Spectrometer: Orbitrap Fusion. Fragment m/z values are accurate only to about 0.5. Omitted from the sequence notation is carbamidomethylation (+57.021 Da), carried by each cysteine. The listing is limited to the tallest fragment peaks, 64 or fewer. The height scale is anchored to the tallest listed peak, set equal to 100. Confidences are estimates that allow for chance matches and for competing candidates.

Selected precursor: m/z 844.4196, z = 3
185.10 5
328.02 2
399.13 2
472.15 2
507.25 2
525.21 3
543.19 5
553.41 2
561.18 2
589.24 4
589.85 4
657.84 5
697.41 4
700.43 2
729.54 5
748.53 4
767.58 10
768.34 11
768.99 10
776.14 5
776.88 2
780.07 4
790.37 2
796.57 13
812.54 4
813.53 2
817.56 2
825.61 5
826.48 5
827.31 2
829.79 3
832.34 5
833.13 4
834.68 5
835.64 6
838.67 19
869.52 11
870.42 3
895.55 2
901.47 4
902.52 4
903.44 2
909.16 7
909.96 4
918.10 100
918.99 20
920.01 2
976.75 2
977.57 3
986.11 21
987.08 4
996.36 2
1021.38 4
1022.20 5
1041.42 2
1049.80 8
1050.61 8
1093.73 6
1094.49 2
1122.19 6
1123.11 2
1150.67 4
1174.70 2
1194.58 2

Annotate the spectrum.
185.10 y1 | 543.19 b8-H2O | 561.18 b8 | 767.58 y24^3+ | 768.34 y15^2+ | 796.57 y25^3+ | 838.67 prec-H2O^3+ | 869.52 y8 | 870.42 y8 isotope | 918.10 y18^2+ | 986.11 y19^2+ | 1049.80 y21^2+ | 1093.73 y22^2+ | 1122.19 y23^2+ | 1150.67 y24^2+

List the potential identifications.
{"GSSGGSGAK(+8)PSDAASEAAR(+10)PATSTLNR(+10)": 0.99}

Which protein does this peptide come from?
Eukaryotic translation initiation factor 4 gamma 1 (EIF4G1, Q04637), residues 1096 to 1122.